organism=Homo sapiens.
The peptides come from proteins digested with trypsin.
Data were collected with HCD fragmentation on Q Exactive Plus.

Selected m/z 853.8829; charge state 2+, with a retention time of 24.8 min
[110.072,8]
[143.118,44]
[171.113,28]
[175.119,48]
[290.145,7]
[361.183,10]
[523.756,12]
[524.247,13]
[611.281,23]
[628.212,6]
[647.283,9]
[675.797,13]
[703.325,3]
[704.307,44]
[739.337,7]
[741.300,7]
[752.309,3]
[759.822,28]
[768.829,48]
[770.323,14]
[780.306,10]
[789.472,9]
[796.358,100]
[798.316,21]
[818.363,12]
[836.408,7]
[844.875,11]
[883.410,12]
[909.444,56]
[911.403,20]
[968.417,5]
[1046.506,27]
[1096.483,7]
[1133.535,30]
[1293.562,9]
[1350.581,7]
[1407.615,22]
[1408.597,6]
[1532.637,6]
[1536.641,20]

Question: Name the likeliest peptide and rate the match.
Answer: AVEGGC[+57.0215]SHLGQSYADR [confident]

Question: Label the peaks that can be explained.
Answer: 110.072 [immonium H], 143.118 [a2], 171.113 [b2], 175.119 [y1], 290.145 [y2], 361.183 [y3], 523.756 [y9(2+)], 524.247 [y4], 611.281 [y5], 647.283 [y11(2+)], 675.797 [y12(2+)], 704.307 [y13(2+)], 739.337 [y6], 759.822 [y14-18(2+)], 768.829 [y14(2+)], 770.323 [a8], 780.306 [b8-18], 796.358 [y7], 798.316 [b8], 818.363 [y15(2+)], 844.875 [precursor-18(2+)], 883.410 [a9], 909.444 [y8], 911.403 [b9], 968.417 [b10], 1046.506 [y9], 1096.483 [b11], 1133.535 [y10], 1293.562 [y11], 1350.581 [y12], 1407.615 [y13], 1532.637 [b15], 1536.641 [y14]

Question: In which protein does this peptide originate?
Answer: Collagen alpha-1(III) chain (COL3A1, P02461), residues 27 to 42.